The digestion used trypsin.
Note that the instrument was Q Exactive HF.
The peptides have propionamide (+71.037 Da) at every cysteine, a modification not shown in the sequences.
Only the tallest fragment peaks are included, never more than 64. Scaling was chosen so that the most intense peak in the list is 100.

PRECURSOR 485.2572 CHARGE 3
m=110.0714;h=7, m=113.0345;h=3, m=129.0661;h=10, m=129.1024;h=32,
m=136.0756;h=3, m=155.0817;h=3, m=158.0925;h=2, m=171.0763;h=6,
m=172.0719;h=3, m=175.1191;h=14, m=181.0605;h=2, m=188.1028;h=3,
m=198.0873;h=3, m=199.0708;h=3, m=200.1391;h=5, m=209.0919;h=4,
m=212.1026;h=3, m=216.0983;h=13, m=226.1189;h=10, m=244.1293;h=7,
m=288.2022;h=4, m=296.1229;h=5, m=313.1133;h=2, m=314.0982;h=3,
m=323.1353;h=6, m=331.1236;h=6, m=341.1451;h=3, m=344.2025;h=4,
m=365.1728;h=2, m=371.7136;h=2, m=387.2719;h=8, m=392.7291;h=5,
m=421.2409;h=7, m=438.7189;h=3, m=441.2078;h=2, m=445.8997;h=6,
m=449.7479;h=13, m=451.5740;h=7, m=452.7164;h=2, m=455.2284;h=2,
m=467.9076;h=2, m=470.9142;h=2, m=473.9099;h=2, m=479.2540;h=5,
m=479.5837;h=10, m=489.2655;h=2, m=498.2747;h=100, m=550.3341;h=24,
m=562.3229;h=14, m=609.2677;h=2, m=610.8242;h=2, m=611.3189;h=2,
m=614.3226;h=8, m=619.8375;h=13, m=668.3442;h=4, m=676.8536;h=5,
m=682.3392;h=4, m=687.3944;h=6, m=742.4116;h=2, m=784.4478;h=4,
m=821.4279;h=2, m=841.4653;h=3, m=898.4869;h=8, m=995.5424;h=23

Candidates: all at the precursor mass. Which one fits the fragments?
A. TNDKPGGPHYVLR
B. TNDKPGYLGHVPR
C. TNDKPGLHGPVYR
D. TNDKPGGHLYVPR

Option: A; peptide: TNDKPGGPHYVLR.

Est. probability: 99%
What each peak is: 110.0714 is imm H, 136.0756 is imm Y, 155.0817 is internal PG, 158.0925 is y1-NH3, 175.1191 is y1, 188.1028 is a2, 198.0873 is b2-H2O, 199.0708 is b2-NH3, 212.1026 is internal PGG, 216.0983 is b2, 244.1293 is internal DK, 288.2022 is y2, 313.1133 is b3-H2O, 314.0982 is b3-NH3, 331.1236 is b3, 344.2025 is y5²⁺, 387.2719 is y3, 392.7291 is y6²⁺, 421.2409 is y7²⁺, 441.2078 is b4-H2O, 449.7479 is y8²⁺, 451.5740 is y12³⁺, 452.7164 is b9²⁺, 455.2284 is internal NDKP, 479.2540 is parent-H2O³⁺, 479.5837 is parent-NH3³⁺, 498.2747 is y9²⁺, 550.3341 is y4, 562.3229 is y10²⁺, 610.8242 is y11-H2O²⁺, 611.3189 is y11-NH3²⁺, 619.8375 is y11²⁺, 668.3442 is y12-NH3²⁺, 676.8536 is y12²⁺, 687.3944 is y5, 784.4478 is y6, 841.4653 is y7, 898.4869 is y8, 995.5424 is y9